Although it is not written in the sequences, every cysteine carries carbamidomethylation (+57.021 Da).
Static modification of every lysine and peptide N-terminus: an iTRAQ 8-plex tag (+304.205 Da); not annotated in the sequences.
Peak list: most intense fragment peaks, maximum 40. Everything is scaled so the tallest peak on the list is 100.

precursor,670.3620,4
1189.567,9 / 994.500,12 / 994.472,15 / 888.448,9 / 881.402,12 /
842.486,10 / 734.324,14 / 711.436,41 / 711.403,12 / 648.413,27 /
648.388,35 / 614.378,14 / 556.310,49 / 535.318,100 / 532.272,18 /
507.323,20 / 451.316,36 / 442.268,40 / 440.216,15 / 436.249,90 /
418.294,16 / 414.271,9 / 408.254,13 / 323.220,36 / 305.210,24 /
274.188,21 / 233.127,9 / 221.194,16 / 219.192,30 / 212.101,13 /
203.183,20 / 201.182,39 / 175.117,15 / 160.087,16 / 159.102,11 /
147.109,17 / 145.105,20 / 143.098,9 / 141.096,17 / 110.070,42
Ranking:
1. MVIPGGIDVHTHFQMPYK: fairly high
Modifications: only the fixed ones; Molecular formula: C109[13C]14H192N30[15N]2O30S2; Calculated monoisotopic mass: 2677.4334 Da; Mass error: -5.4 ppm; Matched intensity: 44%; Backbone bonds with an ion: 7 of 17; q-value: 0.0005; Protein: Dihydropyrimidinase-related protein 3 (Dpysl3, Q62188); Precursor neutral mass: 2677.419 Da
Explained peaks: b2 535.318, b1 436.249, Imm-H 110.070, y3 711.436, y1 451.316, b3 648.413, cleaved tag 305.210, a2 507.323, y2 614.378, PGG internal 212.101, a1 408.254, y4 842.486

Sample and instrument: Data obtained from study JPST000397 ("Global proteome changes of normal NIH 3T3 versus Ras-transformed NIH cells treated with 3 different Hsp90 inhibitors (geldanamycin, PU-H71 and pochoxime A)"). The sample material stems from Mus musculus. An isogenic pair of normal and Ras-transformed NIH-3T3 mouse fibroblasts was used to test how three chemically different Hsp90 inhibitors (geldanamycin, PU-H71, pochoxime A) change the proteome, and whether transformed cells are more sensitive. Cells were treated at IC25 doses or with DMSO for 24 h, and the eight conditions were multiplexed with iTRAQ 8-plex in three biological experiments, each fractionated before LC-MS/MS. Recorded for this sample: material: cultured fibroblast cells; time: 24 h treatment; medium: DMEM with 10% fetal bovine serum; mixed in run: normal NIH-3T3 and Ras-transformed NIH-3T3 cells treated with vehicle (DMSO), geldanamycin, PU-H71 or pochoxime A. The peptides result from digestion with trypsin. Instrument used: TripleTOF 5600.